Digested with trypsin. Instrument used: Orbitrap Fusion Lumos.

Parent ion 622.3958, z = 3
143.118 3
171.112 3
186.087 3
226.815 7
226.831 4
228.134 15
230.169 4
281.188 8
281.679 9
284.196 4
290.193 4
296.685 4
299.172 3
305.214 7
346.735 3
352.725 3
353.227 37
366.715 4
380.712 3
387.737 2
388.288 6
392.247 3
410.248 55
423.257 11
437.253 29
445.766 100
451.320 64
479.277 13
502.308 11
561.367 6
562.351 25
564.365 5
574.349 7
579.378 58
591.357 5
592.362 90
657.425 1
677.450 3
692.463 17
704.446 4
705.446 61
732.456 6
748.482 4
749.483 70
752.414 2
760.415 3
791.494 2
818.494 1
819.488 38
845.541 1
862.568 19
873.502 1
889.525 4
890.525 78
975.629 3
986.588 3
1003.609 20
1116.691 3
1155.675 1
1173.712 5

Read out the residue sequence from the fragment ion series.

Precursor at m/z 622.3958 and 3+, hence neutral mass 1864.166 Da.

The y-ion series, read from the C-terminus, with a start of 19.018 (water plus a proton):
y1 451.320: +432.302 = K(+304.21)
y2 579.378: +128.058 = Q
y3 692.463: +113.085 = L/I
y4 749.483: +57.020 = G
y5 862.568: +113.085 = L/I
Gap between the last y ion and the whole peptide (MH+): 1002.60 = a gap (residues unknown)

b ladder from the N-terminus, baseline proton = 1.007:
b1 392.247: +391.240 = S with the terminal +304.21
b2 479.277: +87.030 = S
b3 592.362: +113.085 = L/I
b4 705.446: +113.084 = L/I
b5 819.488: +114.042 = N
b6 890.525: +71.037 = A
b7 1003.609: +113.084 = L/I
b8 1116.691: +113.082 = L/I
b9 1173.712: +57.021 = G
Last b -> MH+ - H2O (whole peptide): 673.45 = a gap (residues unknown)

Assigned peptide (+304.21)-SSLLNALLGLQK(+304.21), theoretical mass 1864.164 Da. These steps cannot tell L from I.

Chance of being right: 99%
Annotation:
592.36 → b3+
890.53 → b6+
749.48 → y4+
451.32 → y1+
705.45 → b4+
579.38 → y2+
819.49 → b5+
562.35 → y2-NH3+
1003.61 → b7+
862.57 → y5+
692.46 → y3+
228.13 → internal LN
479.28 → b2+
281.68 → y2-NH3++
305.21 → intact tag
574.35 → b3-H2O+
561.37 → y2-H2O+
732.46 → y4-NH3+
564.37 → a3+
1173.71 → b9+
290.19 → y2++
284.20 → internal LLG
171.11 → internal LG
143.12 → internal LG-CO
677.45 → a4+
392.25 → b1+
299.17 → internal LNA
986.59 → b7-NH3+
186.09 → internal NA
346.74 → y3++
1116.69 → b8+
791.49 → a5+
845.54 → y5-NH3+
873.50 → b6-NH3+